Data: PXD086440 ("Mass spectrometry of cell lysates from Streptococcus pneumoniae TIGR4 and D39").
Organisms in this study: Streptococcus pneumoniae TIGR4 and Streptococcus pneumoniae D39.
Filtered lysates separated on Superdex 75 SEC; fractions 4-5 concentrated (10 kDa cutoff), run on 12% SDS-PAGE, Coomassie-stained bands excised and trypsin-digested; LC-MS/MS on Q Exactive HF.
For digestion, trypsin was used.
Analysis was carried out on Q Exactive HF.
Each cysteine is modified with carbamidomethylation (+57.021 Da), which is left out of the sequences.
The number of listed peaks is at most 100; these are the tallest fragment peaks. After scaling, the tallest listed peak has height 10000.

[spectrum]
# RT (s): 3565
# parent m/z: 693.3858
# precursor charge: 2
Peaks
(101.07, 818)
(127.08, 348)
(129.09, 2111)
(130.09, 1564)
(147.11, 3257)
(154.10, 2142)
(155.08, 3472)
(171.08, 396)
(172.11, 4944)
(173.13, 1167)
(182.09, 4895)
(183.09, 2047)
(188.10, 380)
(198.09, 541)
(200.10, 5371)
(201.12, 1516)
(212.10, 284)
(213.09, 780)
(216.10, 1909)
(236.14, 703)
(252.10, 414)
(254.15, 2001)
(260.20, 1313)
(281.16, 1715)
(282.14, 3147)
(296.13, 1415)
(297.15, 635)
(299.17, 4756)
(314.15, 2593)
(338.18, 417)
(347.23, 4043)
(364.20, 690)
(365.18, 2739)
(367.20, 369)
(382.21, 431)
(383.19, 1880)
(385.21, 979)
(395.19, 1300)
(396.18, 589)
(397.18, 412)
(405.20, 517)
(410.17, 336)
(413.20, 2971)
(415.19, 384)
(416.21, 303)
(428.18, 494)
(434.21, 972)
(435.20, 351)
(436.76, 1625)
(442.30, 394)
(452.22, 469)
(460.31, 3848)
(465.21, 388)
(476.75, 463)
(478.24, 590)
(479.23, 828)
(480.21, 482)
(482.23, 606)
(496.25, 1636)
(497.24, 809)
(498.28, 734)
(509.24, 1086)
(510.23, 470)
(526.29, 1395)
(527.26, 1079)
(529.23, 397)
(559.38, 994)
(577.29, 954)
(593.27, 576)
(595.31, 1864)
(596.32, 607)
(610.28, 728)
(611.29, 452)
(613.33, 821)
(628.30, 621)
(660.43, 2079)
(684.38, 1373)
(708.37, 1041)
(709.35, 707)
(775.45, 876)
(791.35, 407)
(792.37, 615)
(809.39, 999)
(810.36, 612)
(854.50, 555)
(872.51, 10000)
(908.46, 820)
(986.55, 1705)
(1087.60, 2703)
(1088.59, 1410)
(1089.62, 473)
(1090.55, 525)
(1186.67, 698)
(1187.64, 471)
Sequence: QAVTNPDTVISIK (99%)
Molecular formula: C60H104N16O21 | Precursor mass error: +0.6 ppm | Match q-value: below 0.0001 | Species: Streptococcus pneumoniae | Precursor neutral mass: 1384.757 Da
Annotated peaks:
101.07 → a1
130.09 → y1-NH3
147.11 → y1
172.11 → a2
173.13 → int. VT-CO
182.09 → b2-H2O
188.10 → int. TN-CO
198.09 → int. TN-H2O
200.10 → b2
201.12 → int. VT
212.10 → int. NP
213.09 → int. PD
216.10 → int. TN
260.20 → y2
281.16 → b3-H2O
282.14 → b3-NH3
299.17 → b3
347.23 → y3
382.21 → b4-H2O
383.19 → b4-NH3
413.20 → int. PDTV
428.18 → int. TNPD
436.76 → y8 2+
442.30 → y4-H2O
460.31 → y4
496.25 → b5-H2O
497.24 → b5-NH3
526.29 → int. PDTVI
559.38 → y5
660.43 → y6
684.38 → precursor-H2O 2+
775.45 → y7
809.39 → b8-H2O
810.36 → b8-NH3
854.50 → y8-H2O
872.51 → y8
908.46 → b9-H2O
986.55 → y9
1087.60 → y10
1186.67 → y11